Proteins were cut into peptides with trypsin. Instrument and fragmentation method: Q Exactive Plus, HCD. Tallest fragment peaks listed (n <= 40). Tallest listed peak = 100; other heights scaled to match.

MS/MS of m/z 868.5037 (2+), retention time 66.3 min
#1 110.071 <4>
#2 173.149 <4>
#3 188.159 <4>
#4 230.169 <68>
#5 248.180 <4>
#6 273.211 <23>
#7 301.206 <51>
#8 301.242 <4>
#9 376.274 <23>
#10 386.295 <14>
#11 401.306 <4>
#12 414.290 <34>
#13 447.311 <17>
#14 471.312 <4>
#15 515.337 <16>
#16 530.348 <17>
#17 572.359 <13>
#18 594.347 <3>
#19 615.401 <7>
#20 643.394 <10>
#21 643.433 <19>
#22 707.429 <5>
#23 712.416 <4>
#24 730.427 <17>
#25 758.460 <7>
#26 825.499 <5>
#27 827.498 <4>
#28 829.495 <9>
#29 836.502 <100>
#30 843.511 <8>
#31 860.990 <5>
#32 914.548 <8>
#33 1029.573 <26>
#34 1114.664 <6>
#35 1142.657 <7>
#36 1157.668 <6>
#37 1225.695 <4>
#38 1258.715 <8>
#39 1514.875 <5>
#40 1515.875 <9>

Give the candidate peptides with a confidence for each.
[+229.1629]-AITGASLADIM[+15.9949]AK[+229.1629] (99%)

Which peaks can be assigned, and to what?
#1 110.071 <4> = unknown
#2 173.149 <4> = unknown
#3 188.159 <4> = unknown
#4 230.169 <68> = whole tag
#5 248.180 <4> = unknown
#6 273.211 <23> = a1
#7 301.206 <51> = b1
#8 301.242 <4> = unknown
#9 376.274 <23> = y1
#10 386.295 <14> = a2
#11 401.306 <4> = unknown
#12 414.290 <34> = b2
#13 447.311 <17> = y2
#14 471.312 <4> = unknown
#15 515.337 <16> = b3
#16 530.348 <17> = y3-CH4SO
#17 572.359 <13> = b4
#18 594.347 <3> = y3
#19 615.401 <7> = a5
#20 643.394 <10> = b5
#21 643.433 <19> = y4-CH4SO
#22 707.429 <5> = y4
#23 712.416 <4> = b6-H2O
#24 730.427 <17> = b6
#25 758.460 <7> = y5-CH4SO
#26 825.499 <5> = b7-H2O
#27 827.498 <4> = unknown
#28 829.495 <9> = y6-CH4SO
#29 836.502 <100> = parent-CH4SO++
#30 843.511 <8> = b7
#31 860.990 <5> = unknown
#32 914.548 <8> = b8
#33 1029.573 <26> = b9
#34 1114.664 <6> = a10
#35 1142.657 <7> = b10
#36 1157.668 <6> = y10-CH4SO
#37 1225.695 <4> = b11-CH4SO
#38 1258.715 <8> = y11-CH4SO
#39 1514.875 <5> = unknown
#40 1515.875 <9> = unknown

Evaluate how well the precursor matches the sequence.
From the calculated m/z, 868.5051, an error of -1.6 ppm follows.

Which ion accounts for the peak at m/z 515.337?
m/z 515.337, ion b3, the first 3 residues (AIT), charge 1+.